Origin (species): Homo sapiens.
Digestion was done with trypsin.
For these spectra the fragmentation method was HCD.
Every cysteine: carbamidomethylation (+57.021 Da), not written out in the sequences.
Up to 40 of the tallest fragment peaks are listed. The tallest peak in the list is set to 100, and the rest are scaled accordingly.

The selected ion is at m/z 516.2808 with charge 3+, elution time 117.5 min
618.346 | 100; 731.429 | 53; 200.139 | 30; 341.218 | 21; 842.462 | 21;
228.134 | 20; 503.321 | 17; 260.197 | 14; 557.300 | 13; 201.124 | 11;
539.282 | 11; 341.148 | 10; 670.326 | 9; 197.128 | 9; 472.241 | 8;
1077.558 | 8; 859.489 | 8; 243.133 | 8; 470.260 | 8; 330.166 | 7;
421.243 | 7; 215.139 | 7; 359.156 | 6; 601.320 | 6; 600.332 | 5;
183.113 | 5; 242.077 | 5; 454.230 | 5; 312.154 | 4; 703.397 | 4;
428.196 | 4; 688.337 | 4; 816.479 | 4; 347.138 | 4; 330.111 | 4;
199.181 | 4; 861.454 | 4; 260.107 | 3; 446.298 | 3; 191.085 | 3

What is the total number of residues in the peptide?
Residues: 14.

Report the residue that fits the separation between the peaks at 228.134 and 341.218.
The difference is 113.084, which corresponds to leucine or isoleucine (L/I), residue mass 113.084.

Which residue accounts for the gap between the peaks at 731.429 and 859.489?
Difference 128.060, in line with glutamine (Q) (residue mass 128.059).

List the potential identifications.
NLIESMQIN(+0.98)GSVLK
Confidence: near certain, 99%
Runners-up: none close

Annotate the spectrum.
m/z 260.20: y2
m/z 446.30: y4
m/z 503.32: y5
m/z 618.35: y6
m/z 731.43: y7
m/z 859.49: y8
m/z 1077.56: y10
m/z 539.28: y10++
m/z 228.13: b2
m/z 341.22: b3
m/z 470.26: b4
m/z 688.34: b6
m/z 215.14: y4-NH3++
m/z 600.33: y6-H2O
m/z 601.32: y6-NH3
m/z 842.46: y8-NH3
m/z 421.24: y8-H2O++
m/z 670.33: b6-H2O
m/z 200.14: a2
m/z 243.13: int. IE
m/z 260.11: int. MQ
m/z 312.15: int. IES-H2O
m/z 330.17: int. IES
m/z 347.14: int. SMQ
m/z 359.16: int. N(+0.98)GSV

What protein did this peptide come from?
Trifunctional purine biosynthetic protein adenosine-3 (GART, P22102), residues 780 to 793.